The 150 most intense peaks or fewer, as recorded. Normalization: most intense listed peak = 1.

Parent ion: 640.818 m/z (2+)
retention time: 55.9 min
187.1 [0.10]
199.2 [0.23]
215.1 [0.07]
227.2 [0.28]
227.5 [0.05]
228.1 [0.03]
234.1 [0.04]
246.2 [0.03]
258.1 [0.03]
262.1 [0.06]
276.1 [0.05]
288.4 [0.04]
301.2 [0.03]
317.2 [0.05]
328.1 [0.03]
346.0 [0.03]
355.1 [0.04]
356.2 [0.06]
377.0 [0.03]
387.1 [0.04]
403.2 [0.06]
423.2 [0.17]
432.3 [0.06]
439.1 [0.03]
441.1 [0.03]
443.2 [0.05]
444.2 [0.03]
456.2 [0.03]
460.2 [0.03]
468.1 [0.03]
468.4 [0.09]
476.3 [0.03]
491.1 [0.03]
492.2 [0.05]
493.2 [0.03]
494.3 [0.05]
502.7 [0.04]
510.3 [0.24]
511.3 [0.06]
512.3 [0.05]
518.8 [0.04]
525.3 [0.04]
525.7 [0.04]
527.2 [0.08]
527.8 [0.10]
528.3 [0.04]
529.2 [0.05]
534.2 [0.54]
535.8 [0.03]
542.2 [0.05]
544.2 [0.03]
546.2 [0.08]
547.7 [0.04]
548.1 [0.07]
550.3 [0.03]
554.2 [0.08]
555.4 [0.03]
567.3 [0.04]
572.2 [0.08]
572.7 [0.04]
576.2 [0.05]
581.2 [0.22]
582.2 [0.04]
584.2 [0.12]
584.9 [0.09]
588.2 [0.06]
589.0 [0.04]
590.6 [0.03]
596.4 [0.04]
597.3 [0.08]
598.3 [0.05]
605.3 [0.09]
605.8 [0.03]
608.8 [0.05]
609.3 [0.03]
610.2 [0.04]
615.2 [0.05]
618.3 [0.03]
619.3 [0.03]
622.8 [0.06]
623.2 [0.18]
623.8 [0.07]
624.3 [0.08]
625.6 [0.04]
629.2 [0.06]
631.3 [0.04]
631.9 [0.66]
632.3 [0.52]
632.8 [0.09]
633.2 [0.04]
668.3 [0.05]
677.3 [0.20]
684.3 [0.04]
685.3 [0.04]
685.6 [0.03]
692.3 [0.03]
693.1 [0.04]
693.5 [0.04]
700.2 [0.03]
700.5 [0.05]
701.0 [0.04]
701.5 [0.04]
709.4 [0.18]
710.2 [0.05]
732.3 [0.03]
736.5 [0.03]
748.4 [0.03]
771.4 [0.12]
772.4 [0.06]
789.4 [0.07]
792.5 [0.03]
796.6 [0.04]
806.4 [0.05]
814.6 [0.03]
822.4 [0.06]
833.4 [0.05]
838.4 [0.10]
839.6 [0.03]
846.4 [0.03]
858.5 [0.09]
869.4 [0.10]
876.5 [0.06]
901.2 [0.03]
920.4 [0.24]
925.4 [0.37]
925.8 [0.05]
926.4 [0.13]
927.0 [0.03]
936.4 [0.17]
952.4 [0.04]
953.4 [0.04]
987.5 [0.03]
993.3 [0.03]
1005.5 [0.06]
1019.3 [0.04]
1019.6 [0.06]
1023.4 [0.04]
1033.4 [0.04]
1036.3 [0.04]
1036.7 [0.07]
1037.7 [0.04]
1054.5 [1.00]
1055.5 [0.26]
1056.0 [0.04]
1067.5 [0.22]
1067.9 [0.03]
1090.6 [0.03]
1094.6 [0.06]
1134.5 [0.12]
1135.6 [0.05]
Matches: {"LLESEQASFEK": "high"}
Formula: C56H89N13O21
Calculated mass: 1279.6296 Da
Protein: AAA+ ATPase domain-containing protein (AB1Y20_011111, A0AB34IND3)
Position in protein: 1144-1154
Precursor neutral mass: 1279.621 Da
Residues the ladder does not order: none
Assigned peaks: y9 at 1054.5 | parent-H2O²⁺ at 631.9 | y8 at 925.4 | b2 at 227.2 | y9 13C at 1055.5 | y4 at 510.3 | a2 at 199.2 | y5 at 581.2 | y6 at 709.4 | y3 at 423.2 | y10²⁺ at 584.2 | b10 at 1134.5 | b7 at 771.4 | y7 at 838.4 | y9²⁺ at 527.8 | b8 at 858.5 | b5-H2O at 554.2 | b3 at 356.2 | y4 13C at 511.3 | b9 at 1005.5 | b7 13C at 772.4 | b4 at 443.2 | y2 at 276.1 | b10 13C at 1135.6 | y5 13C at 582.2 | b5-H2O 13C at 555.4 | y6-NH3 at 692.3

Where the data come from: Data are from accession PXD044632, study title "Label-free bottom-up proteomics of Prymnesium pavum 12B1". Source organism: Prymnesium parvum. Lyophilized cells lysed in urea/SDS buffer, sonicated, reduced (DTT), alkylated (IAA), trypsin digested; nanoLC C18 (150 mm) 183-min gradient, Orbitrap Fusion positive mode, data-dependent HCD with ion-trap MS2. Recorded for this sample: strain: 12B1; material: lyophilized cell pellet; extract: tryptic peptides (urea/SDS lysate). Proteolysis: trypsin. The fragmentation method was CID, and the measurements were made on Orbitrap Fusion. Fragment masses are of low resolution, good to about 0.5 m/z.